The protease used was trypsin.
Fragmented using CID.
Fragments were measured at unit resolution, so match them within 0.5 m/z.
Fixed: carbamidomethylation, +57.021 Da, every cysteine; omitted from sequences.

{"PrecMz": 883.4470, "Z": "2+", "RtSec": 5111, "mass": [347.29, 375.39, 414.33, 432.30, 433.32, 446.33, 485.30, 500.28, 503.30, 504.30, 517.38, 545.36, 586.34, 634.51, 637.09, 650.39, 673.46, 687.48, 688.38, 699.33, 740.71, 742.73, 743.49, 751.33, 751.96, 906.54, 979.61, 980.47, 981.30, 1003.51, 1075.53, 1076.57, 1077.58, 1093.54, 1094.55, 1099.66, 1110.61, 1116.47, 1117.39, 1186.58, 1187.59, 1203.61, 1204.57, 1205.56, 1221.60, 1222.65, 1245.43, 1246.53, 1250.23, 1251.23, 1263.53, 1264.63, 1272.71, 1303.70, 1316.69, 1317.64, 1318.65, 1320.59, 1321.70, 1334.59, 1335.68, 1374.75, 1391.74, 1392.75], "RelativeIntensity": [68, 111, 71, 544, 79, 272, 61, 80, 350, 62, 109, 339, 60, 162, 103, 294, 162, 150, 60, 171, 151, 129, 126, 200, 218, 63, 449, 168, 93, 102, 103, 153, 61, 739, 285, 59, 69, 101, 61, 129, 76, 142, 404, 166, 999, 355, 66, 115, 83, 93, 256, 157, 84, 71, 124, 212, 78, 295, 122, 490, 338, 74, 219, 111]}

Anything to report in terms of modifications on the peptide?
Yes. Modification entry: oxidation on M11.

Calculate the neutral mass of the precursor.
M = (m/z − 1.00728) × 2 = 1764.879 Da.

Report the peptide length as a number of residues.
Number of residues: 16.

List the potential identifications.
VFQAVQNTDLM(+15.99)APSTK 0.99

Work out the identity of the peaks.
| m/z | ion |
|---|---|
| 347.29 | a3 |
| 375.39 | b3 |
| 414.33 | y4-H2O |
| 432.30 | y4 |
| 433.32 | y4 isotope |
| 446.33 | b4 |
| 485.30 | y5-H2O |
| 503.30 | y5 |
| 504.30 | y5 isotope |
| 517.38 | a5 |
| 545.36 | b5 |
| 650.39 | y6 |
| 673.46 | b6 |
| 687.48 | y13-H2O 2+ |
| 979.61 | y9 |
| 980.47 | y9 isotope |
| 1003.51 | b9 |
| 1075.53 | y10-H2O |
| 1076.57 | y10-NH3 |
| 1077.58 | y10-NH3 isotope |
| 1093.54 | y10 |
| 1094.55 | y10 isotope |
| 1099.66 | b10-NH3 |
| 1116.47 | b10 |
| 1117.39 | b10 isotope |
| 1203.61 | y11-H2O |
| 1204.57 | y11-NH3 |
| 1205.56 | y11-NH3 isotope |
| 1221.60 | y11 |
| 1222.65 | y11 isotope |
| 1246.53 | b11-NH3 |
| 1263.53 | b11 |
| 1264.63 | b11 isotope |
| 1303.70 | y12-NH3 |
| 1316.69 | b12-H2O |
| 1317.64 | b12-NH3 |
| 1318.65 | b12-NH3 isotope |
| 1320.59 | y12 |
| 1321.70 | y12 isotope |
| 1334.59 | b12 |
| 1335.68 | b12 isotope |
| 1374.75 | y13-NH3 |
| 1391.74 | y13 |
| 1392.75 | y13 isotope |

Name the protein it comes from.
Type 2 DNA topoisomerase 6 subunit B (top6B, Q6MJB6, Bdellovibrio bacteriovorus), residues 299 to 314.

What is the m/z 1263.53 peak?
That's b11 at m/z 1263.53, in other words the first 11 residues (VFQAVQNTDLM), charge 1+.

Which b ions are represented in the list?
b3, b4, b5, b6, b9, b10, b11 and b12.